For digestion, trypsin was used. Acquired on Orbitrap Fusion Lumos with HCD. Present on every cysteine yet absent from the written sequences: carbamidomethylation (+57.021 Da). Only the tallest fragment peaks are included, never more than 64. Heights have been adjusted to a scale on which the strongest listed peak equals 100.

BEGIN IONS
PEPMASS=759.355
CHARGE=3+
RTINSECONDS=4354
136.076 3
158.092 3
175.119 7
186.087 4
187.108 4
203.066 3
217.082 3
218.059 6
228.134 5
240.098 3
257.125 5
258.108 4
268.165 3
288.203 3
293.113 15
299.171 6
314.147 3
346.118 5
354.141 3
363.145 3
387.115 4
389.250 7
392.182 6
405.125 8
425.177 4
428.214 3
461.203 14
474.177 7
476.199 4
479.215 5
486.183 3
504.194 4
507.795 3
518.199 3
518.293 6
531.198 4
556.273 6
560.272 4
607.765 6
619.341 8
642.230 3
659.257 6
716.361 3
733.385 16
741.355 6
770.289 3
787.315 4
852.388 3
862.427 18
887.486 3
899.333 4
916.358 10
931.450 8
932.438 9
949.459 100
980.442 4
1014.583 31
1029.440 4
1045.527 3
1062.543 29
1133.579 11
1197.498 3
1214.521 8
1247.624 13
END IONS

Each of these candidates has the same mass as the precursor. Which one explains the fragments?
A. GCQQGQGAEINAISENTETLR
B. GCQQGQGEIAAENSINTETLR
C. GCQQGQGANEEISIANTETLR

GCQQGQGAEINAISENTETLR, candidate A. Count the b and y ions that match: 20 for A, 14 for B and 12 for C.

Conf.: 0.99
Matched peaks: y8 949.46, y9 1062.54, y7 862.43, y6 733.39, y11 1247.62, y10 1133.58, b9 916.36, y8-17 932.44, y5 619.34, b12 1214.52, y8-18 931.45, y1 175.12, b4 474.18, y3 389.25, b6 659.26, y4 518.29, b2 218.06, internal INA 299.17, b3 346.12, internal QQ 257.13, internal IN 228.13, b10 1029.44, internal QG 186.09, b8 787.32, b9-17 899.33, internal GAE 258.11, b5 531.20, b6-17 642.23, b12-17 1197.50, y6-17 716.36, y2 288.20, internal GAE-18 240.10, internal SE 217.08, y1-17 158.09, b8-17 770.29, internal QQG 314.15, internal AEIN 428.21